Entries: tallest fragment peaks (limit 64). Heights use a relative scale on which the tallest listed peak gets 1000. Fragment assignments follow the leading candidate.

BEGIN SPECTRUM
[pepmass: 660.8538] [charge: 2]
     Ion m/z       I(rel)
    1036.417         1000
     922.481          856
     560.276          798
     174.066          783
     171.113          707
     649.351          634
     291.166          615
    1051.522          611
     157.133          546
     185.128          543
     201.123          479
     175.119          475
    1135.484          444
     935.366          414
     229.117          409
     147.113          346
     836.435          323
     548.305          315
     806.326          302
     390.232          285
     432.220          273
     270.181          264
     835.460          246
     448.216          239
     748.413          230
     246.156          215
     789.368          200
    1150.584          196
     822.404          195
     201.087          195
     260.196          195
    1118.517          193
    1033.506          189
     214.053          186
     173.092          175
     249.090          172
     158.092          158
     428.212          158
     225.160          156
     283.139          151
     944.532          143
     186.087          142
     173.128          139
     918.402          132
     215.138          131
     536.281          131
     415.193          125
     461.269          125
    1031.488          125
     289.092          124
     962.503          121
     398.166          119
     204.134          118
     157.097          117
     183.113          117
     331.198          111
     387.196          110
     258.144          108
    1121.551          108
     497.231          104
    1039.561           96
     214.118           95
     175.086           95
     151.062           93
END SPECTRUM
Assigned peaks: 922.481: y10, 171.113: b2, 649.351: y7, 291.166: y3, 1051.522: y11, 147.113: y1, 548.305: y6, 390.232: y4, 270.181: b3, 835.460: y9, 748.413: y8, 1150.584: y12, 1033.506: y11-H2O, 461.269: y5, 204.134: y2, 258.144: internal SAV
First choice: GIVESSVTSAVSGK
Match confidence: 0.99
Alternatives: nothing close
Formula: C55H97N15O22
Precursor mass error: -0.2 ppm
Matched intensity: 33%
Protein match: Biorientation of chromosomes in cell division protein 1-like 1 (BOD1L1, Q8NFC6)
Precursor neutral mass: 1319.693 Da

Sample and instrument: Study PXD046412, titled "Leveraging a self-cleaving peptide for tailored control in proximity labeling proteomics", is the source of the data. The sample was sourced from Homo sapiens. The sample: material: cells; extract: streptavidin pull-down of biotinylated proteins. Cleaved with trypsin. The mass spectrometer was Q Exactive HF. Multiply charged fragments may be listed at their singly charged m/z, since the data were charge-deconvoluted.